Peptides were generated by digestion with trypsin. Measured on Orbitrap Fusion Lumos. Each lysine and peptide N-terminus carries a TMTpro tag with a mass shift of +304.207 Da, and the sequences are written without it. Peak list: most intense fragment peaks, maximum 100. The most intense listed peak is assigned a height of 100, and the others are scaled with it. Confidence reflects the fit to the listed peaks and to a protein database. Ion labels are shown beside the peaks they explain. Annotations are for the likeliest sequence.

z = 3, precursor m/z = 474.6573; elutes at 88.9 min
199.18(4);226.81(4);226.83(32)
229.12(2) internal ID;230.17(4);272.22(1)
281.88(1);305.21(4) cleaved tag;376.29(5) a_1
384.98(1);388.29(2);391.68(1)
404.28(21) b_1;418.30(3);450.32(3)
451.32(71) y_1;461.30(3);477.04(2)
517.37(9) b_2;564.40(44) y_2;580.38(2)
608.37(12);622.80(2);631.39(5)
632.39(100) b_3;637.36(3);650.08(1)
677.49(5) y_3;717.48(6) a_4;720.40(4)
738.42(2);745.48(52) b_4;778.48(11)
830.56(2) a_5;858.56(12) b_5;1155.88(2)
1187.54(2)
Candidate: VIDLLIK (prob. 80%); or VLDIIIK (prob. 20%)
These differ only by I and L, which have the same mass.